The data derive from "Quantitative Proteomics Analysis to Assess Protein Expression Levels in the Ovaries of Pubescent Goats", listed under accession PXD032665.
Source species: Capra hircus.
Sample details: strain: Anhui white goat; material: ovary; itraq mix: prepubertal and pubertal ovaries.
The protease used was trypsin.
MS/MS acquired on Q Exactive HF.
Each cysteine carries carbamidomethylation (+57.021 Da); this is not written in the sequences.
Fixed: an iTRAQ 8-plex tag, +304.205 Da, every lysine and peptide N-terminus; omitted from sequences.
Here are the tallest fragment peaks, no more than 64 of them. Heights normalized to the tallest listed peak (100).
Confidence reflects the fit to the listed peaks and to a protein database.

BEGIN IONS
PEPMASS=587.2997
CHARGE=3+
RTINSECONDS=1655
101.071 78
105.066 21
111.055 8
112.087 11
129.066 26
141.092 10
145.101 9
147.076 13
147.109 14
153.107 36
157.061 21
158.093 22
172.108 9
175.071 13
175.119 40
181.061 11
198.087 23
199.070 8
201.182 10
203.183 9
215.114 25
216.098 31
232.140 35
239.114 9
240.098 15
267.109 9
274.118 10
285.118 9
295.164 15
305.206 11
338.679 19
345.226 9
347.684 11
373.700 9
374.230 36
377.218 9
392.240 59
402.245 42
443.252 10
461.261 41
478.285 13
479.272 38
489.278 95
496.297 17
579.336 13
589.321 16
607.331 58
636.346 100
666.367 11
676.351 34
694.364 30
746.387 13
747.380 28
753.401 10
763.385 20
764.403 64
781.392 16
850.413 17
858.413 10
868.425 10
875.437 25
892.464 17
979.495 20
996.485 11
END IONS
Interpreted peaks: 175.119 y1 | 232.140 y2 | 345.226 y3 | 402.245 y4 | 489.278 y5 | 636.346 y6 | 764.403 y7 | 892.464 y8 | 979.495 y9 | 392.240 b1 | 479.272 b2 | 607.331 b3 | 694.364 b4 | 781.392 b5 | 868.425 b6 | 996.485 b7 | 158.093 y1-NH3 | 215.114 y2-NH3 | 746.387 y7-H2O | 747.380 y7-NH3 | 373.700 y7-H2O²⁺ | 875.437 y8-NH3 | 461.261 b2-H2O | 589.321 b3-H2O | 676.351 b4-H2O | 763.385 b5-H2O | 850.413 b6-H2O | 579.336 a3 | 666.367 a4 | 753.401 a5 | 147.076 internal SS-CO | 157.061 internal SS-H2O | 175.071 internal SS | 198.087 internal SQ-H2O | 216.098 internal SQ | 101.071 imm(Q) | 112.087 imm(R-NH3)
Proposed sequence: SSQSSSQQFSGIGR
Certainty: 99%
Modifications: only the fixed ones
Formula: C65[13C]7H118N23[15N]O27
Monoisotopic mass: 1758.8803 Da
Precursor error: -1.7 ppm
Intensity explained: 75%
Bond coverage: 13 of 13
From protein: RNA helicase (DDX17, A0A452FIP5)
Protein positions: 671-684
Neutral mass: 1758.877 Da
Order not shown by the fragments: none